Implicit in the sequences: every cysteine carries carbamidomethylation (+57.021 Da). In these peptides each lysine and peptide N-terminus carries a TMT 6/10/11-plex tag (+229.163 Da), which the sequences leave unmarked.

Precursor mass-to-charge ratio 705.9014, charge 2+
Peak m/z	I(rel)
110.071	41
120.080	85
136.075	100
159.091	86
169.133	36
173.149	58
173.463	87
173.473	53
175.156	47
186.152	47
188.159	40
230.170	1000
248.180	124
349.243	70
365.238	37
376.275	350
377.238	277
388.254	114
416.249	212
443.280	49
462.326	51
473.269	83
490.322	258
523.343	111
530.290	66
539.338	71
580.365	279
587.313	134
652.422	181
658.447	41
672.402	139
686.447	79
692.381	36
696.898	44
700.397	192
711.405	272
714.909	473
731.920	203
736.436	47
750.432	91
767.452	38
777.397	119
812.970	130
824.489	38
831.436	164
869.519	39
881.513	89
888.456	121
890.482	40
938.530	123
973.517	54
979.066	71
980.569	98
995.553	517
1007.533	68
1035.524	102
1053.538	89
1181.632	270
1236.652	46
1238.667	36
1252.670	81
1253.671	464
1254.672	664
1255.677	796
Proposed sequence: WGGGIMGFK
Conf.: 99%
Other candidates: none
Modified residues: only the fixed ones | Formula: C61[13C]8H105N13[15N]2O14S | Precursor error: -0.9 ppm | Share of listed intensity explained: 44% | Cleavages seen: 8 of 8 | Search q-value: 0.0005 | Residues whose order the peaks leave open: none
Ions assigned: 230.17 = cleaved tag, 995.55 = y8, 376.28 = y1, 580.37 = y3, 711.41 = y4, 416.25 = b1, 700.40 = b5, 831.44 = b6, 672.40 = a5, 587.31 = b4, 938.53 = y7, 888.46 = b7, 388.25 = a1, 523.34 = y2, 1035.52 = b8, 881.51 = y6, 159.09 = Imm-W, 120.08 = Imm-F, 473.27 = b2, 1007.53 = a8, 530.29 = b3, 696.90 = parent-H2O²⁺, 824.49 = y5

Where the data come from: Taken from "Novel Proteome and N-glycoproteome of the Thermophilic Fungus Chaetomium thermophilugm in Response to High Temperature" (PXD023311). The sample was sourced from Thermochaetoides thermophila. Sample details: strain: CGMCC 3.17990; material: mycelium; medium: CCM medium; time: 3 days growth; temperature: 30, 50 and 55 °C mixed in one TMT set; fraction: 16. The digest was prepared with trypsin. For these measurements the instrument was Q Exactive Plus and fragmentation was done by HCD.